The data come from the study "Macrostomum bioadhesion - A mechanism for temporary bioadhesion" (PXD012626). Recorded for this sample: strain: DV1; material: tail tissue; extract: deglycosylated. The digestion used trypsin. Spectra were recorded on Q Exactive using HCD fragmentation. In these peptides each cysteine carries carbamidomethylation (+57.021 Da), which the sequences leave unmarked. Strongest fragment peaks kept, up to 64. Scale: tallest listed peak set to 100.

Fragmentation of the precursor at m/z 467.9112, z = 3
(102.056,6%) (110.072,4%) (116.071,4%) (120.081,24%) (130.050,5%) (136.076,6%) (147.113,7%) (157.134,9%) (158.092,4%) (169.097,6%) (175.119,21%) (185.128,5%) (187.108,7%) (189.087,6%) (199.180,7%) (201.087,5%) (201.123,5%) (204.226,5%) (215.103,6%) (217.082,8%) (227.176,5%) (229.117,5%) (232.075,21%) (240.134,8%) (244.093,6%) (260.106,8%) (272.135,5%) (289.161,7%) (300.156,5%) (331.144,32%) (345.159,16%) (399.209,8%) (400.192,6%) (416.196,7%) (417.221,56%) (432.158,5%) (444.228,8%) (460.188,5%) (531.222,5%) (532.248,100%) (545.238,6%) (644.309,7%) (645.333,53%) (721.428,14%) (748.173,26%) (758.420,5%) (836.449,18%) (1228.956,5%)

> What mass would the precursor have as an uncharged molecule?
1400.712 Da; that is (m/z − 1.00728) times 3.

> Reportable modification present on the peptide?
No reportable modification.

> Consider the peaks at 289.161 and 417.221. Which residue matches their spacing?
Measured gap 128.060 versus residue mass 128.059: a match to glutamine (Q).

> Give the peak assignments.
175.12 is y1; 289.16 is y2; 417.22 is y3; 532.25 is y4; 645.33 is y5; 758.42 is y6; 260.11 is b2; 331.14 is b3; 444.23 is b4; 644.31 is b6; 158.09 is y1-NH3; 272.14 is y2-NH3; 399.21 is y3-H2O; 400.19 is y3-NH3; 157.13 is int. AI-CO; 185.13 is int. AI; 199.18 is int. II-CO; 201.09 is int. AE; 201.12 is int. ID-CO; 227.18 is int. II; 229.12 is int. ID; 232.08 is int. CA; 244.09 is int. DQ; 345.16 is int. CAI; 416.20 is int. CAIA; 102.06 is imm. E

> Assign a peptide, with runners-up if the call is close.
VCAIAEIIDQNR
Reliability: 99%

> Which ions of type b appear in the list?
b2, b3, b4 and b6.